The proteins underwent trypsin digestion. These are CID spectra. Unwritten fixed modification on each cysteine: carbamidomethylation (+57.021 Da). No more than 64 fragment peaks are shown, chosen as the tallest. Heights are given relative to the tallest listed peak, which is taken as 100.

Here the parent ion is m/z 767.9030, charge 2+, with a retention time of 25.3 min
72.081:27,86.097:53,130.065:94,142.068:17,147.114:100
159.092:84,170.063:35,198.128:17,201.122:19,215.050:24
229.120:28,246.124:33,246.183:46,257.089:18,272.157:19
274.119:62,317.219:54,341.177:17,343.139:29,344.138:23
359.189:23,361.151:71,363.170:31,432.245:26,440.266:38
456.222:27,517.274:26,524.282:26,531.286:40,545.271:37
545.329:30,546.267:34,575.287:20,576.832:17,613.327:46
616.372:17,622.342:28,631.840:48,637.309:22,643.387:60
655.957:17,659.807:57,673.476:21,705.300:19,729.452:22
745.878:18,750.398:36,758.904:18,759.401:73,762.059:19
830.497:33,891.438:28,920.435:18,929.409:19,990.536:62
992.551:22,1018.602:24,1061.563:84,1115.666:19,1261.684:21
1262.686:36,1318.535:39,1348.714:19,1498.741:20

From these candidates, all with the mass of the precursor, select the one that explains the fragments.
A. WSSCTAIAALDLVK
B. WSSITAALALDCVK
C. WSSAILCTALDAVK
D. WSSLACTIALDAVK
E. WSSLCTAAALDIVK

Candidate D. Matched b and y ions stand at 7 for A, 9 for B, 12 for C, 17 for D and 9 for E.

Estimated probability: 99%
Assigned peaks:
72.081 imm V
86.097 imm L/I
147.114 y1
159.092 imm W
201.122 SL internal
229.120 LD internal
246.124 a2
246.183 y2
274.119 b2
317.219 y3
343.139 b3-H2O
361.151 b3
432.245 y4
456.222 b4-H2O
517.274 a5
531.286 y10^2+
545.271 b5
545.329 y5
616.372 y6
622.342 y12-H2O^2+
705.300 b6
729.452 y7
758.904 parent-H2O^2+
830.497 y8
990.536 y9
1061.563 y10
1261.684 y12
1348.714 y13